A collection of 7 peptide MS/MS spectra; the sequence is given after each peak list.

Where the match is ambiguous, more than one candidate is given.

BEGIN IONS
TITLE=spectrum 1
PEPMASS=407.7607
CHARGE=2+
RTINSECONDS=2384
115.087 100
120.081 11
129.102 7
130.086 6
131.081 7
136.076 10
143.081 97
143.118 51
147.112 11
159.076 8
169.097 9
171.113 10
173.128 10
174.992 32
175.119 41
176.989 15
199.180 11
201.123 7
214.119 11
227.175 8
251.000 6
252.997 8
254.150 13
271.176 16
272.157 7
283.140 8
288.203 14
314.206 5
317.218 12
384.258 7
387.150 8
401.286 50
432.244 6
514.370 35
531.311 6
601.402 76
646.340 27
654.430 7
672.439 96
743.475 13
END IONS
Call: AAASIILR - 0.99
Explained peaks: 115.087 = a2+, 131.081 = int. AS-CO, 143.081 = b2+, 159.076 = int. AS, 173.128 = int. SI-CO, 175.119 = y1+, 199.180 = int. II-CO, 201.123 = int. SI, 214.119 = b3+, 227.175 = int. II, 254.150 = int. ASI-H2O, 271.176 = y2-NH3+, 272.157 = int. ASI, 283.140 = b4-H2O+, 288.203 = y2+, 314.206 = int. SII, 384.258 = y3-NH3+, 401.286 = y3+, 514.370 = y4+, 601.402 = y5+, 654.430 = y6-H2O+, 672.439 = y6+, 743.475 = y7+

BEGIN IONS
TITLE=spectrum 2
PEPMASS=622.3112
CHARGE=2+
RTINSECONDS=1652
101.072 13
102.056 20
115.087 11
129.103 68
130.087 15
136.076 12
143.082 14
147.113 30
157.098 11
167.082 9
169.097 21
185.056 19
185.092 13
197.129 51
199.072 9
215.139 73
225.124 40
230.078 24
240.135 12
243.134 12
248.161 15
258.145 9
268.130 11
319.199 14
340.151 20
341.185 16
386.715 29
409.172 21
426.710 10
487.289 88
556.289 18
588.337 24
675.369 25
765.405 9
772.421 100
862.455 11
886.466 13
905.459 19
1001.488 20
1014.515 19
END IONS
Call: ELDNPSTPAATK - 0.99
Explained peaks: 102.056 = a1+, 115.087 = int. AA-CO, 129.103 = y1-H2O+, 130.087 = y1-NH3+, 143.082 = int. AA, 147.113 = y1+, 157.098 = int. PS-CO, 167.082 = int. PS-H2O, 169.097 = int. PA, 185.092 = int. PS, 215.139 = a2+, 225.124 = b2-H2O+, 230.078 = int. DN, 240.135 = int. PAA, 243.134 = b2+, 248.161 = y2+, 319.199 = y3+, 340.151 = b3-H2O+, 341.185 = int. TPAA, 386.715 = y8++, 487.289 = y5+, 588.337 = y6+, 675.369 = y7+, 772.421 = y8+, 886.466 = y9+, 1001.488 = y10+

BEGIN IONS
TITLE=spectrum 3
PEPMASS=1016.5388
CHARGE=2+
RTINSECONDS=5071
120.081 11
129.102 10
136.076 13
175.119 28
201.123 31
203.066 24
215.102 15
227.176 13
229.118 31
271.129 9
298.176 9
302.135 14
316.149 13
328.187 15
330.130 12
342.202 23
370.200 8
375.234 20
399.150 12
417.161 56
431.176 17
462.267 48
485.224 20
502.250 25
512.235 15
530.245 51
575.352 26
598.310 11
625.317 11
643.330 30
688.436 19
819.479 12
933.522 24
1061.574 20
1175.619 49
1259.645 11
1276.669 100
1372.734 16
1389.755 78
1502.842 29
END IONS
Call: SDVDLLLTNQNMLLSSIR - 0.99
Explained peaks: 175.119 = y1+, 201.123 = int. LS, 203.066 = b2+, 215.102 = int. DV, 227.176 = int. LL, 229.118 = int. DL, 302.135 = b3+, 328.187 = int. VDL, 330.130 = int. DVD, 342.202 = int. DLL, 375.234 = y3+, 399.150 = b4-H2O+, 417.161 = b4+, 462.267 = y4+, 502.250 = a5+, 512.235 = b5-H2O+, 530.245 = b5+, 575.352 = y5+, 625.317 = b6-H2O+, 643.330 = b6+, 688.436 = y6+, 819.479 = y7+, 933.522 = y8+, 1061.574 = y9+, 1175.619 = y10+, 1259.645 = y11-NH3+, 1276.669 = y11+, 1372.734 = y12-NH3+, 1389.755 = y12+, 1502.842 = y13+

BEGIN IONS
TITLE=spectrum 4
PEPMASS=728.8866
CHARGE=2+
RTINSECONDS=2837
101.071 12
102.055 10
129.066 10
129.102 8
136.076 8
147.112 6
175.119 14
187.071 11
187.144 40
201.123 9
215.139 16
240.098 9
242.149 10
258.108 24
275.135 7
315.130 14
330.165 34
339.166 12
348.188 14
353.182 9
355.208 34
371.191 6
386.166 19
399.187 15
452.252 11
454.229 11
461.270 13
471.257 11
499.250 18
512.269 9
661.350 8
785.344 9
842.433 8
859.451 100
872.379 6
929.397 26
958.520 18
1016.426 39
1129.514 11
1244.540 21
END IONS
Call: AGEQLVPTAELNSK - 0.99
Explained peaks: 101.071 = a2+, 102.055 = imm(E), 129.066 = b2+, 129.102 = y1-H2O+, 147.112 = y1+, 187.071 = int. GE, 240.098 = b3-H2O+, 242.149 = int. QL, 258.108 = b3+, 315.130 = int. GEQ, 348.188 = y3+, 353.182 = int. EQL-H2O, 371.191 = int. EQL, 386.166 = b4+, 399.187 = int. PTAE, 461.270 = y4+, 471.257 = a5+, 499.250 = b5+, 512.269 = int. PTAEL, 661.350 = y6+, 859.451 = y8+, 958.520 = y9+

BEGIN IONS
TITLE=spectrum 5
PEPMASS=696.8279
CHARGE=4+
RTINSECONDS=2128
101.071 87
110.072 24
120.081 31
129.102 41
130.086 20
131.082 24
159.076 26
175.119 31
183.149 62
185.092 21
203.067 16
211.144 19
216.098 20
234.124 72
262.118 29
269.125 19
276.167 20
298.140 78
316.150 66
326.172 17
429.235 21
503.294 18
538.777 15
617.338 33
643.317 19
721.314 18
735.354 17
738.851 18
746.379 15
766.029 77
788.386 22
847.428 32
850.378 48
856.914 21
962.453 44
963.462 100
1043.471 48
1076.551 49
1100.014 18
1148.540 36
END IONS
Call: ASQTTPIDEEHVEQEKDTENSAAVR - 0.99
Explained peaks: 101.071 = imm(Q), 110.072 = imm(H), 131.082 = a2+, 159.076 = b2+, 175.119 = y1+, 269.125 = b3-H2O+, 326.172 = int. PID, 503.294 = y5+, 617.338 = y6+, 721.314 = int. PIDEEH, 738.851 = y13++, 746.379 = y7+, 766.029 = y20+++, 788.386 = y14++, 847.428 = y8+, 856.914 = y15++, 962.453 = y9+, 1043.471 = y18++, 1100.014 = y19++, 1148.540 = y20++

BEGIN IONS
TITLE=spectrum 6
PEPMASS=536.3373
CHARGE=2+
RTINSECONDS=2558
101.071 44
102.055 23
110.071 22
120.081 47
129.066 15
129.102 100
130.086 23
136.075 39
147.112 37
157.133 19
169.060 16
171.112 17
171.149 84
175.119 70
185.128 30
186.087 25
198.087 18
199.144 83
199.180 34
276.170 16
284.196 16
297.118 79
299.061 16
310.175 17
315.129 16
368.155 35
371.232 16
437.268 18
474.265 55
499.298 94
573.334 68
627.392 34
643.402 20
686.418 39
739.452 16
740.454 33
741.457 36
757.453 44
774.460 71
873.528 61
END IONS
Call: VVVFKPNLR - 0.99
Explained peaks: 120.081 = imm(F), 171.149 = a2+, 175.119 = y1+, 199.144 = b2+, 437.268 = y7++, 499.298 = y4+, 627.392 = y5+, 774.460 = y6+, 873.528 = y7+

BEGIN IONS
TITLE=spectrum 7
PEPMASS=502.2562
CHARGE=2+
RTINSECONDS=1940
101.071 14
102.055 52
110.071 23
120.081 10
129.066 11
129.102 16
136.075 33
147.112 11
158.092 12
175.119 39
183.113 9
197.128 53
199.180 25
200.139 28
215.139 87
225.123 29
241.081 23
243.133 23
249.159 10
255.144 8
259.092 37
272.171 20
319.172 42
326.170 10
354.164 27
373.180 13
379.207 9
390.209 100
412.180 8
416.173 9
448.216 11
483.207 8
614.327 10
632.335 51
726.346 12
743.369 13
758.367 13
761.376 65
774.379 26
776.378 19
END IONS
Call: ELEEIAGSR - 0.99
Explained peaks: 101.071 = int. AG-CO, 102.055 = a1+, 129.066 = int. AG, 158.092 = y1-NH3+, 175.119 = y1+, 215.139 = a2+, 225.123 = b2-H2O+, 241.081 = int. EE-H2O, 243.133 = b2+, 259.092 = int. EE, 319.172 = y3+, 354.164 = b3-H2O+, 373.180 = y4-NH3+, 390.209 = y4+, 483.207 = b4-H2O+, 614.327 = y6-H2O+, 632.335 = y6+, 743.369 = y7-H2O+, 761.376 = y7+

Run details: The sample was taken from Drosophila melanogaster. Proteolysis: trypsin. Instrument used: Q Exactive. Fragmentation used: HCD.